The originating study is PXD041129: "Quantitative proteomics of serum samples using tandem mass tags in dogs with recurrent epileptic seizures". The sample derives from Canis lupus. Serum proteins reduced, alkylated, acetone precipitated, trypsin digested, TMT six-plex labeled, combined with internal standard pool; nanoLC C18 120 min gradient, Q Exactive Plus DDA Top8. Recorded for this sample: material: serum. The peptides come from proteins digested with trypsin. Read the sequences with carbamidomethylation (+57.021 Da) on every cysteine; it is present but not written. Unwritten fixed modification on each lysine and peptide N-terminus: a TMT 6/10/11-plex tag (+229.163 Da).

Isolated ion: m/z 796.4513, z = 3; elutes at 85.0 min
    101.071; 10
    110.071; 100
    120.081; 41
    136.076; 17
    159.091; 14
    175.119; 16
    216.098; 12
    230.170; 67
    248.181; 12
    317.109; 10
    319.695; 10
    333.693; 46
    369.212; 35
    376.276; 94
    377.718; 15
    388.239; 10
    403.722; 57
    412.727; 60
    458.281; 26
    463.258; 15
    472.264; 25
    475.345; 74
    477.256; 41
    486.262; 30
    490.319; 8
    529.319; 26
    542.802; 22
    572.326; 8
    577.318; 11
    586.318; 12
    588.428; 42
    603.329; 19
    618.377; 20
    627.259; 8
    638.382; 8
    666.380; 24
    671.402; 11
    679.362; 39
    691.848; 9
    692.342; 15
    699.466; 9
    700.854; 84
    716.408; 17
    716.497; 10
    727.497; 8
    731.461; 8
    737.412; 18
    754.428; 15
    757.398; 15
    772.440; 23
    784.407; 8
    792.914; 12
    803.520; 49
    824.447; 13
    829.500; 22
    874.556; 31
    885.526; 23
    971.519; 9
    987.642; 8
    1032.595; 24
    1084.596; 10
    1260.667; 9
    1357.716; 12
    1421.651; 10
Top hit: LDAHASFLSNDLASQLVK (confident, 99%)
PTMs: only the fixed ones | Explained intensity: 73% | Bonds covered: 14 of 17 | Species: Canis lupus | Precursor neutral mass: 2386.332 Da | Residues the ladder does not order: L1-D2, N10-D11, S14-Q15
Marked peaks: imm. Q at 101.07 | imm. H at 110.07 | imm. F at 120.08 | int(SQ) at 216.10 | cleaved tag at 230.17 | int(SND) at 317.11 | b4^2+ at 333.69 | b5^2+ at 369.21 | y1 at 376.28 | b6-H2O^2+ at 403.72 | b6^2+ at 412.73 | b2 at 458.28 | y2 at 475.35 | b7-H2O^2+ at 477.26 | b7^2+ at 486.26 | b3 at 529.32 | b8^2+ at 542.80 | b9-H2O^2+ at 577.32 | b9^2+ at 586.32 | y3 at 588.43 | a4 at 638.38 | b4 at 666.38 | b11-H2O^2+ at 691.85 | b11-NH3^2+ at 692.34 | y4-NH3 at 699.47 | b11^2+ at 700.85 | b5 at 737.41 | b12^2+ at 757.40 | b13-NH3^2+ at 784.41 | b13^2+ at 792.91 | y5 at 803.52 | b6 at 824.45 | y6 at 874.56 | b7 at 971.52 | y7 at 987.64 | b8 at 1084.60